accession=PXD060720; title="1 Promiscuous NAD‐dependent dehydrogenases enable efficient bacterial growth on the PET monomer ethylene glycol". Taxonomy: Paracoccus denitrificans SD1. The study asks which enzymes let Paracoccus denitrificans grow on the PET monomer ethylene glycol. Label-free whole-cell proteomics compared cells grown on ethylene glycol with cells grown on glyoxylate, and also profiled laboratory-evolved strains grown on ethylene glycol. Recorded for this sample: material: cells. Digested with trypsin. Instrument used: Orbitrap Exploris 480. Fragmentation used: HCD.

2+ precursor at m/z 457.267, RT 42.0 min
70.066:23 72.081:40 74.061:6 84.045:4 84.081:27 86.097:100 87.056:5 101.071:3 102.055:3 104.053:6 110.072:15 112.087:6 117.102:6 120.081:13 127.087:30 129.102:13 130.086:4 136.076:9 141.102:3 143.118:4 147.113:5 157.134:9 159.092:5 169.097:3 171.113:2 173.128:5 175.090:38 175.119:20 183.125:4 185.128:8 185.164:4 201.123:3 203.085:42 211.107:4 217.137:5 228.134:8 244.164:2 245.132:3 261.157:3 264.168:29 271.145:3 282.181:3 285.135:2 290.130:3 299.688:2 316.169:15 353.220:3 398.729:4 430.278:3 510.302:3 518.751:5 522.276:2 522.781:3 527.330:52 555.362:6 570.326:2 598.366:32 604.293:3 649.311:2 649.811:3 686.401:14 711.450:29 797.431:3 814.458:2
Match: AMIAPALAR, probability 99%
Modifications: none; Calculated monoisotopic mass: 912.5215 Da; Explained intensity: 61%; Protein match: Molybdopterin molybdenumtransferase (Pden_2141, A1B3Y9); Position in protein: 32-40; Protein's organism: Paracoccus denitrificans
Peaks accounted for:
| m/z | ion |
|---|---|
| 86.097 | Imm-L/I |
| 527.330 | y5+ |
| 203.085 | b2+ |
| 175.090 | a2+ |
| 598.366 | y6+ |
| 264.168 | y5++ |
| 711.450 | y7+ |
| 70.066 | Imm-P |
| 175.119 | y1+ |
| 316.169 | b3+ |
| 157.134 | int IA-CO |
| 185.128 | int IA |
| 104.053 | Imm-M |
| 112.087 | Imm-R-NH3 |
| 217.137 | int MI-CO |
| 141.102 | int AP-CO |
| 430.278 | y4+ |
| 169.097 | int AP |
| 510.302 | y5-NH3+ |
| 245.132 | int MI |
| 282.181 | int IAP |
| 353.220 | int IAPA |
| 299.688 | y6++ |